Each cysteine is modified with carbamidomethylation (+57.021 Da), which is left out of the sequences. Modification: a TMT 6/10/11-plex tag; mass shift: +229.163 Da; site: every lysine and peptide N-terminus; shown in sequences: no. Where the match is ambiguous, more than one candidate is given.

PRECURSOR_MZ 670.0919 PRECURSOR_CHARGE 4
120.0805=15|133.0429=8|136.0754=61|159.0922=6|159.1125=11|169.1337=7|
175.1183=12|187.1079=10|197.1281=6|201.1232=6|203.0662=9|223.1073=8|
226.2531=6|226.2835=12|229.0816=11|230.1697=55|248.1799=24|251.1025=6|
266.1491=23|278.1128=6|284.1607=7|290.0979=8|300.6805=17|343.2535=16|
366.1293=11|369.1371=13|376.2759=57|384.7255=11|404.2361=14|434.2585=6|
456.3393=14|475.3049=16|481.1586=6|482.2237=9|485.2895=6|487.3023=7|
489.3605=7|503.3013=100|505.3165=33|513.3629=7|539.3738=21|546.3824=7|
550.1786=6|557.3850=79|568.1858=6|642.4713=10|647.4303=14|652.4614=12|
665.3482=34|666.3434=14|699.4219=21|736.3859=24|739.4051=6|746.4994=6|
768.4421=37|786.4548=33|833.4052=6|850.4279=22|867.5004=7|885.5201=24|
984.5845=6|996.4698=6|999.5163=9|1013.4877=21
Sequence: SSVPVSVVSDSYDIYNACEK - 99%
Modifications: only the fixed ones
Chemical formula: C111[13C]8H187N25[15N]2O40S
Calculated monoisotopic mass: 2676.3358 Da
Error: +1.0 ppm
Share of listed intensity explained: 65%
Bond coverage: 12 of 19
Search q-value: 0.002
Source protein: Nicotinamide phosphoribosyltransferase (NAMPT, P43490)
Residues: 270-289
Species: Homo sapiens
Peptide ends: one end was not made by the enzyme
Fragment annotation: 133.04 [Imm-C(cam)] | 136.08 [Imm-Y] | 159.11 [int SV-CO] | 169.13 [int VP-CO] | 187.11 [int SV] | 197.13 [int VP] | 203.07 [int SD] | 223.11 [int SY-CO] | 230.17 [tag ion] | 251.10 [int SY] | 266.15 [int SVP-H2O] | 278.11 [int YN] | 284.16 [int SVP] | 290.10 [int SDS] | 366.13 [int DSY] | 376.28 [y1] | 404.24 [b2] | 475.30 [a3] | 481.16 [int DSYD] | 485.29 [b3-H2O] | 487.30 [y2-H2O] | 503.30 [b3] | 505.32 [y2] | 665.35 [y3] | 699.42 [b5] | 736.39 [y4] | 768.44 [b6-H2O] | 786.45 [b6] | 833.41 [y5-NH3] | 850.43 [y5] | 885.52 [b7] | 984.58 [b8] | 996.47 [y6-NH3] | 1013.49 [y6]

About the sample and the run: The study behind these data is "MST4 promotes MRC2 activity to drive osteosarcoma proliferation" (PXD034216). Organism of origin: Homo sapiens. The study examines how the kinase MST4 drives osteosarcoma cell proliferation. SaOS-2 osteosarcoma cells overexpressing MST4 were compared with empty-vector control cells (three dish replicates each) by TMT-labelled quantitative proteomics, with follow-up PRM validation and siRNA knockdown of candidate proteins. Recorded for this sample: strain: SaOS-2; material: osteosarcoma cells; tmt mix: MST4 overexpression and empty vector control, three replicates each. Protein cleavage by trypsin. Instrument: Orbitrap Fusion (fragmentation by HCD).